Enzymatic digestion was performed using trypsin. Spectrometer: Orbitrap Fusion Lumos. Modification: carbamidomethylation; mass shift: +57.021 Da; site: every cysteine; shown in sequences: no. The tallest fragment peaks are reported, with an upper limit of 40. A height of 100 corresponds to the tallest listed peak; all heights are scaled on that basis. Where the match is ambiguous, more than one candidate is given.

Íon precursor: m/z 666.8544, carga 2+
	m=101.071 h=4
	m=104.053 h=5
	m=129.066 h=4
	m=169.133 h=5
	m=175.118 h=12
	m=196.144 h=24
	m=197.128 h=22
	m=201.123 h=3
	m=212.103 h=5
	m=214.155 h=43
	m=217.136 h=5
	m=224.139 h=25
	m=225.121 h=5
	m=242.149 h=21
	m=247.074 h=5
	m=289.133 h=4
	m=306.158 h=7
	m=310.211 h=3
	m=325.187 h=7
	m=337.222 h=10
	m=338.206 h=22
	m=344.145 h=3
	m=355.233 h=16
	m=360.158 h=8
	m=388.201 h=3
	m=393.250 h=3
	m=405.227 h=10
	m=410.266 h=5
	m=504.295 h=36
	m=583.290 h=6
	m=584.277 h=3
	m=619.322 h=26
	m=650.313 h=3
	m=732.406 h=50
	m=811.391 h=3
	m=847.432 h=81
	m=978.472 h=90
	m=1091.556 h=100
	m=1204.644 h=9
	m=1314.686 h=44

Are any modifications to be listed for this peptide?
The answer is no.

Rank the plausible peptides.
QLLMDLDVVMR
Estimated probability: 0.99

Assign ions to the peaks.
1091.556 → y_9
978.472 → y_8
847.432 → y_7
732.406 → y_6
214.155 → a_2
504.295 → y_4
619.322 → y_5
224.139 → b_2-H2O
338.206 → b_3-NH3
242.149 → b_2
355.233 → b_3
175.118 → y_1
405.227 → y_3
337.222 → b_3-H2O
1204.644 → y_10
360.158 → LMD internal
306.158 → y_2
583.290 → b_5-H2O
104.053 → immonium M
225.121 → b_2-NH3
247.074 → MD internal
289.133 → y_2-NH3
101.071 → a_1
344.145 → DLD internal
584.277 → b_5-NH3
388.201 → y_3-NH3

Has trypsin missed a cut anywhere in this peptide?
None.